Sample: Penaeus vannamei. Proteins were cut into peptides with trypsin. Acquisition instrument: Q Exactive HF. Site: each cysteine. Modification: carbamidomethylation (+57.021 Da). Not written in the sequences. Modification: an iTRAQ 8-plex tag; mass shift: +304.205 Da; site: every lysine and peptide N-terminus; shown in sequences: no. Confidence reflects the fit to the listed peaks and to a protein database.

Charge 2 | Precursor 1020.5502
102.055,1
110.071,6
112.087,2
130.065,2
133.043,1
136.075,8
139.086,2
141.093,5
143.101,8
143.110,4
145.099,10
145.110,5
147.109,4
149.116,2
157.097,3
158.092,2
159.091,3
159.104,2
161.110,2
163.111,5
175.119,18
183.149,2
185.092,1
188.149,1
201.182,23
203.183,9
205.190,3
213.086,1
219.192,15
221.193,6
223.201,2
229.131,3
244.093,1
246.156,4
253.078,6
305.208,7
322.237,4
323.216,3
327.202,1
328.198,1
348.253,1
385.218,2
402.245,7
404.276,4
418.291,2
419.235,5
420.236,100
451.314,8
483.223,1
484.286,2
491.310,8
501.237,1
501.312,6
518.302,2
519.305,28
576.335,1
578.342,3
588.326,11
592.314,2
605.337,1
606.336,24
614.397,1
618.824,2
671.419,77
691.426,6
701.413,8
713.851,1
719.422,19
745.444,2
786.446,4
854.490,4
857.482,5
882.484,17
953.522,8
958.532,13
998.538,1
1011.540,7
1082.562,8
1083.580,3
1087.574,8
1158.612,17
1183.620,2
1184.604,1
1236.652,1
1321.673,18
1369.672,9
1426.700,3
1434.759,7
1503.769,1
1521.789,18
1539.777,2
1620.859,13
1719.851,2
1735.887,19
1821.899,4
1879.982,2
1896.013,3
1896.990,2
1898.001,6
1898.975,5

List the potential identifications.
1. DVSLYAETADGIVGVAR, secure

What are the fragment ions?
- 420.24: b1
- 671.42: y7
- 519.31: b2
- 606.34: b3
- 719.42: b4
- 1321.67: y13
- 1521.79: y15
- 175.12: y1
- 1158.61: y12
- 882.48: b5
- 1620.86: y16
- 958.53: y10
- 588.33: b3-H2O
- 1369.67: b10
- 1087.57: y11
- 701.41: b4-H2O
- 953.52: b6
- 491.31: a2
- 1082.56: b7
- 136.08: Y immonium
- 402.25: y4
- 1434.76: y14
- 1011.54: precursor-H2O²⁺
- 691.43: a4
- 501.31: y5
- 857.48: y9
- 786.45: y8
- 854.49: a5
- 246.16: y2
- 229.13: y2-NH3
- 578.34: a3
- 1426.70: b11
- 157.10: int(VG)
- 385.22: y4-NH3
- 484.29: y5-NH3
- 158.09: y1-NH3
- 1539.78: b12
- 112.09: R-NH3 immonium
- 1183.62: b8
- 1503.77: y15-H2O
- 327.20: int(GIVG)
- 102.06: E immonium
- 1236.65: b9-H2O
- 244.09: int(ADG)
- 614.40: y6
- 328.20: y3-NH3

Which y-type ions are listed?
y1, y2, y4, y5, y6, y7, y8, y9, y10, y11, y12, y13, y14, y15 and y16.

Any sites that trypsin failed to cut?
No missed sites.

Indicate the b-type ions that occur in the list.
b1, b2, b3, b4, b5, b6, b7, b8, b10, b11 and b12.

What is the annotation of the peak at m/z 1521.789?
What appears at m/z 1521.789 is y15, namely the last 15 residues (SLYAETADGIVGVAR), charge 1+.